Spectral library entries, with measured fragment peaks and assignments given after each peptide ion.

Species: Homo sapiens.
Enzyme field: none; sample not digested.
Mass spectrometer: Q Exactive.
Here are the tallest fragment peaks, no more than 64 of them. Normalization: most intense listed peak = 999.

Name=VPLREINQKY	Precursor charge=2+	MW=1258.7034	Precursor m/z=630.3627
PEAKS
120.08 = 35
129.10 = 463
169.13 = 36 = a(2)
197.13 = 45 = b(2)
239.15 = 66
240.13 = 105
244.11 = 29
310.18 = 159 = y(2)
336.17 = 28
337.15 = 26
354.18 = 34
370.73 = 32
412.24 = 34
421.21 = 26 = y(3)-NH3
466.31 = 36 = b(4)
473.26 = 121
475.78 = 37 = b(8)++
485.21 = 37
494.60 = 36
522.79 = 38
539.82 = 70 = b(9)++
540.31 = 50
552.28 = 42 = y(4)
595.36 = 59 = b(5)
609.37 = 28 = internal PLREI
612.85 = 29
613.34 = 28
615.28 = 66
621.35 = 31 = p-H2O++
680.45 = 104 = a(6)
700.37 = 34
708.44 = 201 = b(6)
723.41 = 88 = internal PLREIN
728.37 = 43
782.38 = 44
794.49 = 27 = a(7)
805.46 = 28 = b(7)-NH3
822.48 = 515 = b(7)
834.44 = 31
839.51 = 92
848.46 = 44
851.47 = 186
865.49 = 30
875.44 = 58
882.51 = 44
883.42 = 118
922.55 = 289 = a(8)
933.51 = 46 = b(8)-NH3
950.54 = 873 = b(8)
962.54 = 414
967.57 = 35
968.56 = 30
979.57 = 255
980.56 = 35
998.39 = 69
1012.51 = 28
1061.61 = 146 = b(9)-NH3
1063.58 = 53 = y(8)
1078.63 = 52 = b(9)
1096.65 = 243
1143.62 = 110 = y(9)-NH3
1160.64 = 462 = y(9)
1242.69 = 447
1259.71 = 999 = p
//
Conf.: 99%